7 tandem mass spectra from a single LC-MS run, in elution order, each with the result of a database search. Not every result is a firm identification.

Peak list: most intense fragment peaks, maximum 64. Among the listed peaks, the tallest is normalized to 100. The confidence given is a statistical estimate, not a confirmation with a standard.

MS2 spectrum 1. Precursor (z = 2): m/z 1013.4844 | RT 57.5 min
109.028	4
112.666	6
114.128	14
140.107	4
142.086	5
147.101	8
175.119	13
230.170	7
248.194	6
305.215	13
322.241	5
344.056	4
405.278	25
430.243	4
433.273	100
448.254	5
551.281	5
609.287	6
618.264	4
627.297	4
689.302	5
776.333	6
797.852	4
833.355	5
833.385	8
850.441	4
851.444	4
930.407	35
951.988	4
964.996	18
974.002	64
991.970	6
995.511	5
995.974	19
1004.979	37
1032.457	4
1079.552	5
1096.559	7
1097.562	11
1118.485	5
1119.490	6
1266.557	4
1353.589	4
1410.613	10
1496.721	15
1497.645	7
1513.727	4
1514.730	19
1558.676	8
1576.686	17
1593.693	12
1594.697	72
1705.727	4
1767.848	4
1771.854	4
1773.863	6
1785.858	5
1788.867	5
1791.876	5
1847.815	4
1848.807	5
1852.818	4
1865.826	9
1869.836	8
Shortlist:
1) (tmtpro)-QPSGSFSTPGSATY(ph)VR	almost certain
Fragment assignments:
| m/z | ion |
|---|---|
| 433.273 | b1 |
| 1004.979 | prec-NH3^2+ |
| 930.407 | y8 |
| 405.278 | a1 |
| 305.215 | whole tag |
| 175.119 | y1 |
| 1593.693 | y15 |
| 1096.559 | b8 |
| 1119.490 | y10 isotope |
| 776.333 | y6 |
| 1118.485 | y10 |
| 689.302 | y5 |
| 833.355 | y7 |
| 995.511 | b7 |
| 618.264 | y4 |

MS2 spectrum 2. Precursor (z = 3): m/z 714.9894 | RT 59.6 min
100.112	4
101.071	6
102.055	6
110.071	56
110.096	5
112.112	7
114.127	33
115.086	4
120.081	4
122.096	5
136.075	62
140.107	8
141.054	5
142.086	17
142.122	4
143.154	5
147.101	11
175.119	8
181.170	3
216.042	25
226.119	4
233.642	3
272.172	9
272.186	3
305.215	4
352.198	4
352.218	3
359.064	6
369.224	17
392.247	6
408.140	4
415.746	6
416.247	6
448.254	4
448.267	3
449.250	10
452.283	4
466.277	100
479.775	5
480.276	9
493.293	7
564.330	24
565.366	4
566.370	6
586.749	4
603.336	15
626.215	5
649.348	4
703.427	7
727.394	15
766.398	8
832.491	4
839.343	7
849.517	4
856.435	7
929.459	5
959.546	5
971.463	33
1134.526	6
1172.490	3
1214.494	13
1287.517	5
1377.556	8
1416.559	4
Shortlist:
1) (tmtpro)-STAYEDY(ph)YYHPPPR	highly likely
2) (tmtpro)-STAYEDYY(ph)YHPPPR	less likely
The doubt is over which residue is modified.
Fragment assignments for the first candidate:
| m/z | ion |
|---|---|
| 466.277 | y4 |
| 136.075 | Imm-Y |
| 110.071 | Imm-H |
| 971.463 | b6 |
| 216.042 | Imm-Y(ph) |
| 564.330 | b3 |
| 369.224 | y3 |
| 727.394 | b4 |
| 603.336 | y5 |
| 1214.494 | b7 |
| 449.250 | y4-NH3 |
| 272.172 | y2 |
| 766.398 | y6 |
| 175.119 | y1 |
| 1377.556 | b8 |
| 856.435 | b5 |
| 493.293 | b2 |
| 839.343 | b10^2+ |
| 102.055 | Imm-E |
| 359.064 | int DY(ph) |
| 392.247 | b1 |
| 1287.517 | y9 |
| 929.459 | y7 |
| 408.140 | int YED |
| 352.198 | y3-NH3 |
| 586.749 | y8^2+ |
| 1416.559 | y10 |
| 305.215 | whole tag |
| 448.267 | y4-H2O |
| 233.642 | y4^2+ |
| 1172.490 | y8 |

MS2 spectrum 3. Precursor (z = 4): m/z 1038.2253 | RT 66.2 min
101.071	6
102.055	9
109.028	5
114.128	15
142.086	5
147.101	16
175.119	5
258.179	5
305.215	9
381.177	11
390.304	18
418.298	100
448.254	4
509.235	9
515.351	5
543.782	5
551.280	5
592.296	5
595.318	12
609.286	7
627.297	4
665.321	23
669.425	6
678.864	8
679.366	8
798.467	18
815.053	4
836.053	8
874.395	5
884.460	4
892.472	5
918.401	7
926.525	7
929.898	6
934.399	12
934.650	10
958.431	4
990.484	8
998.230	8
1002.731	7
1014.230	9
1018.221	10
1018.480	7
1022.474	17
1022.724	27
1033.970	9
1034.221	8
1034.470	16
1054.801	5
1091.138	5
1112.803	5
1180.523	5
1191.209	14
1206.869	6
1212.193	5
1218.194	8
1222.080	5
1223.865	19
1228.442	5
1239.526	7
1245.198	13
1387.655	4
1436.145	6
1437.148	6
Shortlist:
1) (tmtpro)-LPPGEQC(cam)EGEEDTEY(ph)M(ox)TPSSRPLRPLDTSQSSR	about even
2) (tmtpro)-LPPGEQC(cam)EGEEDTEYM(ox)T(ph)PSSRPLRPLDTSQSSR	less likely
3) (tmtpro)-LPPGEQC(cam)EGEEDT(ph)EYM(ox)TPSSRPLRPLDTSQSSR	less likely
The doubt is over which residue is modified.
Fragment assignments for the first candidate:
| m/z | ion |
|---|---|
| 418.298 | b1 |
| 665.321 | y6 |
| 798.467 | b5 |
| 390.304 | a1 |
| 1034.470 | prec-NH3^4+ 2nd isotope |
| 595.318 | y16^3+ |
| 381.177 | int PPGE |
| 509.235 | int PPGEQ |
| 102.055 | Imm-E |
| 305.215 | whole tag |
| 1033.970 | prec-NH3^4+ |
| 679.366 | y12^2+ isotope |
| 1034.221 | prec-NH3^4+ isotope |
| 678.864 | y12^2+ |
| 990.484 | y9 |
| 926.525 | b6 |
| 669.425 | b4 |
| 101.071 | Imm-Q |
| 175.119 | y1 |
| 892.472 | y16^2+ |
| 515.351 | b2 |

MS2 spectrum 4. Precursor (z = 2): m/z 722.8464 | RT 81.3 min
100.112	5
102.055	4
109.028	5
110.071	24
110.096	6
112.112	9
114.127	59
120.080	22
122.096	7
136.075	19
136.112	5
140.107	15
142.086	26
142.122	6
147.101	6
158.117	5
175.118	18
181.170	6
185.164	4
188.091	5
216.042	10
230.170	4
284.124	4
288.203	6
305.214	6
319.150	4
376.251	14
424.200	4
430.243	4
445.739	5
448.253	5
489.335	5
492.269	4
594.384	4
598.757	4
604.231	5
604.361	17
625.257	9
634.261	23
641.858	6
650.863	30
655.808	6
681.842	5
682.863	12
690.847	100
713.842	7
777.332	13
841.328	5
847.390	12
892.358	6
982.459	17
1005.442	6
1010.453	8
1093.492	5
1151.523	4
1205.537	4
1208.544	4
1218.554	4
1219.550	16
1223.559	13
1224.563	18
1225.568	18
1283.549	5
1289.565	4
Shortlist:
1) (tmtpro)-ALDY(ph)YM(ox)LR	highly likely
Fragment assignments:
| m/z | ion |
|---|---|
| 690.847 | prec-CH4SO^2+ |
| 136.075 | Imm-Y |
| 175.118 | y1 |
| 604.361 | b3 |
| 982.459 | a5 |
| 376.251 | b1 |
| 777.332 | y5-CH4SO |
| 847.390 | b4 |
| 216.042 | Imm-Y(ph) |
| 1010.453 | b5 |
| 713.842 | prec-H2O^2+ |
| 892.358 | y6-CH4SO |
| 1005.442 | y7-CH4SO |
| 305.214 | whole tag |
| 288.203 | y2 |
| 1093.492 | b6-CH4SO |
| 841.328 | y5 |
| 489.335 | b2 |

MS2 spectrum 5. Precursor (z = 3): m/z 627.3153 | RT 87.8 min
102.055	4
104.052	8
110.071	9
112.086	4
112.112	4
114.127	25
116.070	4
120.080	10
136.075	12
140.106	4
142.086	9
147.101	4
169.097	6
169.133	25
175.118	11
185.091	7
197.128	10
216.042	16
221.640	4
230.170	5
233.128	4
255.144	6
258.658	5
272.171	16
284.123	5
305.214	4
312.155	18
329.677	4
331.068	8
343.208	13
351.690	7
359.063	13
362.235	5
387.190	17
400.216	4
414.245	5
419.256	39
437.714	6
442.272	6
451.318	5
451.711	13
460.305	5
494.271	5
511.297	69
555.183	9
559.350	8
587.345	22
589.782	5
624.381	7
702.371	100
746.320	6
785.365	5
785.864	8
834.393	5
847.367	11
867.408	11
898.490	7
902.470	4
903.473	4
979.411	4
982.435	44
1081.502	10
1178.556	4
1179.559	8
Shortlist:
1) (tmtpro)-GGPADPVDY(ph)LPAAPR	almost certain
Fragment assignments:
| m/z | ion |
|---|---|
| 702.371 | b5 |
| 511.297 | y5 |
| 982.435 | y8 |
| 419.256 | b2 |
| 169.133 | int PV-CO |
| 587.345 | b4 |
| 312.155 | int DPV |
| 216.042 | Imm-Y(ph) |
| 272.171 | y2 |
| 343.208 | y3 |
| 359.063 | int DY(ph) |
| 136.075 | Imm-Y |
| 175.118 | y1 |
| 867.408 | y7 |
| 197.128 | int PV |
| 1081.502 | y9 |
| 555.183 | int PVDY(ph) |
| 559.350 | a4 |
| 331.068 | int DY(ph)-CO |
| 624.381 | y6 |
| 898.490 | b7 |
| 169.097 | int PA |
| 255.144 | y2-NH3 |
| 284.123 | int PAD |
| 414.245 | y4 |
| 589.782 | y10^2+ |
| 494.271 | y5-NH3 |
| 362.235 | b1 |
| 1178.556 | y10 |
| 112.086 | Imm-R-NH3 |
| 305.214 | whole tag |

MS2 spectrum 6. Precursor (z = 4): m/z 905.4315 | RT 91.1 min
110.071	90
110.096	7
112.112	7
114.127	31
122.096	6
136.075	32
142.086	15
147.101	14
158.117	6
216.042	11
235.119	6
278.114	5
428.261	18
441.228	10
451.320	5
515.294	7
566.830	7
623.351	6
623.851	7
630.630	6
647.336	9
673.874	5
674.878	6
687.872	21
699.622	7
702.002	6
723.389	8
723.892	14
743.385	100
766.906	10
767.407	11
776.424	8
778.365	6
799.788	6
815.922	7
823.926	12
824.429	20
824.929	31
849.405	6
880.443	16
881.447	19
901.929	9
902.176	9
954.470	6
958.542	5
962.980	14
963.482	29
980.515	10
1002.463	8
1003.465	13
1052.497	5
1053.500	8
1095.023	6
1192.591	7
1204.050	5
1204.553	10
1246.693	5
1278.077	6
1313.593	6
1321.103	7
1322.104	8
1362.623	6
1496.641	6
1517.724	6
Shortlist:
1) (tmtpro)-ERPISMINEASNY(ph)NVTSDYAVHPMSPVGR	more likely than not
2) (tmtpro)-ERPISMINEASNYNVTSDY(ph)AVHPMSPVGR	less likely
The doubt is over which residue is modified.
Fragment assignments for the first candidate:
| m/z | ion |
|---|---|
| 743.385 | y7 |
| 110.071 | Imm-H |
| 136.075 | Imm-Y |
| 824.929 | b12^2+ 2nd isotope |
| 687.872 | b9^2+ |
| 824.429 | b12^2+ isotope |
| 428.261 | y4 |
| 880.443 | y8 |
| 723.892 | b10^2+ isotope |
| 823.926 | b12^2+ |
| 767.407 | b11^2+ isotope |
| 216.042 | Imm-Y(ph) |
| 766.906 | b11^2+ |
| 723.389 | b10^2+ |
| 1002.463 | b14^2+ |
| 515.294 | y5 |
| 623.851 | b8^2+ isotope |
| 235.119 | int HP |
| 623.351 | b8^2+ |

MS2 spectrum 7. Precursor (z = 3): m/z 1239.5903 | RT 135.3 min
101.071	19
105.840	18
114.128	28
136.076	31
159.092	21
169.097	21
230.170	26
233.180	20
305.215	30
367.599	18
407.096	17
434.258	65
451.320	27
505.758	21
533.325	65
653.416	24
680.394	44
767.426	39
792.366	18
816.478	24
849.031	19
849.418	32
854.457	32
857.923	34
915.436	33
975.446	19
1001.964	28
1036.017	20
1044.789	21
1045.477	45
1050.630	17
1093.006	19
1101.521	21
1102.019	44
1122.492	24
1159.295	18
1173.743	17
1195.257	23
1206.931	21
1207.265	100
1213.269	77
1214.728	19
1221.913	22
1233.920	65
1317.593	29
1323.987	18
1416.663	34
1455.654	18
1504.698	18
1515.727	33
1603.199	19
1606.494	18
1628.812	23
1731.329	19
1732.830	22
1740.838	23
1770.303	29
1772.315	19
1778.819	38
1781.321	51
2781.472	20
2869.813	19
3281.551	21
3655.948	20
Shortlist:
1) (tmtpro)-EVFSSC(cam)SSEVVLSGDDEEY(ph)QRIYTTK(tmtpro)	highly likely
Fragment assignments:
| m/z | ion |
|---|---|
| 434.258 | b1 |
| 533.325 | b2 |
| 1233.920 | prec-NH3^3+ |
| 680.394 | b3 |
| 767.426 | b4 |
| 1416.663 | b10 |
| 857.923 | y10^2+ |
| 915.436 | y11^2+ |
| 1515.727 | b11 |
| 854.457 | b5 |
| 136.076 | Imm-Y |
| 305.215 | whole tag |
| 1317.593 | b9 |
| 451.320 | y1 |
| 816.478 | y4 |
| 653.416 | y3 |
| 1628.812 | b12 |
| 1206.931 | prec-H3PO4^3+ |
| 1101.521 | b7 |
| 1093.006 | y15-NH3^2+ |
| 101.071 | Imm-Q |

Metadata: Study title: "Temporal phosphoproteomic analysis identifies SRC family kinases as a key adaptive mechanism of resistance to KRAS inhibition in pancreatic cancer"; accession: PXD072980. Source organism: Homo sapiens. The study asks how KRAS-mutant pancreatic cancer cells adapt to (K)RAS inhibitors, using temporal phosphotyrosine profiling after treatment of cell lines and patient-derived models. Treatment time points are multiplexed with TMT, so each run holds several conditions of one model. Sample details: strain: Panc 04.03; material: pancreatic cancer cells. Digestion: trypsin. Fragmentation was carried out by HCD, with Orbitrap Exploris 480 as the instrument.